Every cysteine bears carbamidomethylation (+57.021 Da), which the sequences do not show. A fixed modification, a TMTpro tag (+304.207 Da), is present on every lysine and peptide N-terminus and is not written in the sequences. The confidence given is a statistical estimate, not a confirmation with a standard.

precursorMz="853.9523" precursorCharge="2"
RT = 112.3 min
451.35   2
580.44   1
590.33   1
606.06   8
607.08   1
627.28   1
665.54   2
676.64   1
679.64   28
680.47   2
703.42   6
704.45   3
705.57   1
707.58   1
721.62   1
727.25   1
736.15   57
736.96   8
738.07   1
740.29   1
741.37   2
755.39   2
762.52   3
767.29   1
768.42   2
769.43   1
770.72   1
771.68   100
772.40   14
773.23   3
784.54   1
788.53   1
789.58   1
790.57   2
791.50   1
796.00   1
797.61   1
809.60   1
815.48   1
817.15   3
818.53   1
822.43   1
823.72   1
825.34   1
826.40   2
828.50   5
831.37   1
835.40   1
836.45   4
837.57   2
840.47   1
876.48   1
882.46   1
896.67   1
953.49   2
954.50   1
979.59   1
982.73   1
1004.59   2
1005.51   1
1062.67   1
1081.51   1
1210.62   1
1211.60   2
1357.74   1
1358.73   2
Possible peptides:
1. DGLISYQEFLAF 99%
PTMs: only the fixed ones
Chemical formula: C75[13C]7H120N14[15N]2O23
Monoisotopic mass: 1705.8888 Da
Error: +0.7 ppm
Intensity explained: 12%
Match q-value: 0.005
Protein: Electrogenic aspartate/glutamate antiporter SLC25A12, mitochondrial (SLC25A12, O75746)
Location: 69-80
Measured neutral mass: 1705.890 Da
Specificity: one end was not made by the enzyme
Order not fixed by the main ion series: D1-I4, S5-Y6, Q7-F12
Assigned peaks:
- 703.42: b4
- 704.45: b4 13C
- 762.52: a5
- 772.40: b5-H2O
- 773.23: b5-H2O 13C
- 953.49: b6
- 954.50: b6 13C
- 1004.59: y8
- 1005.51: y8 13C

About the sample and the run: Biological source: Homo sapiens. Experimental condition: material: retina (macular punch inferior to fovea); mixed in multiplex: post-mortem interval 12 h and 18 h, 7 donors; fraction: high pH fraction 27% acetonitrile. Cleavage enzyme: trypsin. The mass spectrometer used was Orbitrap Eclipse, with CID as the fragmentation method. Fragment m/z values are accurate only to about 0.5.